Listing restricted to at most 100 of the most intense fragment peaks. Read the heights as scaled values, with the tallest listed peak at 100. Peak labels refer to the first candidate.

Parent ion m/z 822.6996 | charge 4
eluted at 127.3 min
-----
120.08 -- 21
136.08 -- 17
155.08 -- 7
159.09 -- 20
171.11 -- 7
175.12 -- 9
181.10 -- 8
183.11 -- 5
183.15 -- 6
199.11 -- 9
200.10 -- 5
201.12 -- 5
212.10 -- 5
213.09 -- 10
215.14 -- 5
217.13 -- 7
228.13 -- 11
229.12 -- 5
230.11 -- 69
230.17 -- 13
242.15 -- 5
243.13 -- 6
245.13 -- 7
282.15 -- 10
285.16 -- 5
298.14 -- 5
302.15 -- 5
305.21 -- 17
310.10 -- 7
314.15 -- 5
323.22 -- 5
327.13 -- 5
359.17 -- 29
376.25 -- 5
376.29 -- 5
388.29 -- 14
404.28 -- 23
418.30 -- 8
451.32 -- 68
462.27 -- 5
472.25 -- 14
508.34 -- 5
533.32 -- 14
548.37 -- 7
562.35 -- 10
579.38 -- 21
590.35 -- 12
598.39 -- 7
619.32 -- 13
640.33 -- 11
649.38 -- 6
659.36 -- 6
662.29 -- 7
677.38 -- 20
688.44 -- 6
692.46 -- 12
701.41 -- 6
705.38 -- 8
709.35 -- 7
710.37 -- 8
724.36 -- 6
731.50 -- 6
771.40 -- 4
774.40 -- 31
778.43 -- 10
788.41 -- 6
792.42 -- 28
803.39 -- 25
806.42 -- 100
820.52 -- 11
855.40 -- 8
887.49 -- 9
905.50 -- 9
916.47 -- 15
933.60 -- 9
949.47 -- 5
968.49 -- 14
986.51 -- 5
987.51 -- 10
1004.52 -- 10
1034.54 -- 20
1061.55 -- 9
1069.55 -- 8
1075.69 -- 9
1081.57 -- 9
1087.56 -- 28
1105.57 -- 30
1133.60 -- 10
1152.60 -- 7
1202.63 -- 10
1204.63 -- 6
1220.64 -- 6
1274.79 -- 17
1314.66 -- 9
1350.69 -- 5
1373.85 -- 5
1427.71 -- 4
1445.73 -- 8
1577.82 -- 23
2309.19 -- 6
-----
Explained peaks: {"451.32": "y1", "579.38": "y2", "692.46": "y3", "820.52": "y4", "933.60": "y5", "376.25": "b1", "705.38": "b4", "792.42": "b5", "905.50": "b6", "1034.54": "b7", "1133.60": "b8", "1220.64": "b9", "562.35": "y2-NH3", "774.40": "b5-H2O", "887.49": "b6-H2O", "1202.63": "b9-H2O", "1445.73": "b11-H2O", "228.13": "internal GAV", "242.15": "internal AVA", "136.08": "immonium Y", "159.09": "immonium W", "305.21": "whole tag"}
Best hit: (+304.21)-ANTNSLEVSWGAVATADSYLLQLQK(+304.21), very strong, 99%
Mods: a TMTpro tag on the N-terminus and a TMTpro tag on K25; Elemental formula: C134[13C]14H237N33[15N]4O46; Matched intensity: 28%; Source protein: Host cell factor 1 (Hcfc1, Q61191); Protein positions: 375-399; Organism: Mus musculus; Observed mass: 3286.769 Da; Stretches of unproven order: N2-N4, W10-L20

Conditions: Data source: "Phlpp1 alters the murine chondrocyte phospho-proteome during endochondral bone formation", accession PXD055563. organism=Mus musculus. The digesting enzyme was trypsin. The peptides were measured on Orbitrap Fusion Lumos.